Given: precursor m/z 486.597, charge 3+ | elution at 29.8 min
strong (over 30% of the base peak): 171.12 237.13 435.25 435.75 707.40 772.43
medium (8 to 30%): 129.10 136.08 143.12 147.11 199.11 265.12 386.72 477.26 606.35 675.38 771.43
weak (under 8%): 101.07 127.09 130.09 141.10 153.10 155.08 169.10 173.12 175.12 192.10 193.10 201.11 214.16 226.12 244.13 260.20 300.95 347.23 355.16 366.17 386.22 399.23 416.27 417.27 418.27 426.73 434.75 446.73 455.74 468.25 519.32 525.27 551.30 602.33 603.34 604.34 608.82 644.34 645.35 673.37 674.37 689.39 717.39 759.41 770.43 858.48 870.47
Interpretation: (cam)-IADDKVNAEQAVK
ID confidence: 75%
Neutral mass: 1456.769 Da
Ion assignments: 101.07 immonium Q, 129.10 y1-H2O, 130.09 y1-NH3, 143.12 a1, 147.11 y1, 171.12 b1, 214.16 a2, 551.30 y10++, 608.82 y11++, 644.34 y12++, 759.41 y7, 858.48 y8

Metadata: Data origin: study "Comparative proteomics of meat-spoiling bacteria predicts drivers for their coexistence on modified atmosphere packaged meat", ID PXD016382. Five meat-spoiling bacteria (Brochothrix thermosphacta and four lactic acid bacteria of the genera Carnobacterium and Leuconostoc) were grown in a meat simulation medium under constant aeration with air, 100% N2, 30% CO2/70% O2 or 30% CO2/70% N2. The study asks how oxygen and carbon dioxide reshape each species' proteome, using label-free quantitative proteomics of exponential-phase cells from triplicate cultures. Protease: trypsin. Precursors were fragmented using HCD; instrument: Q Exactive HF-X.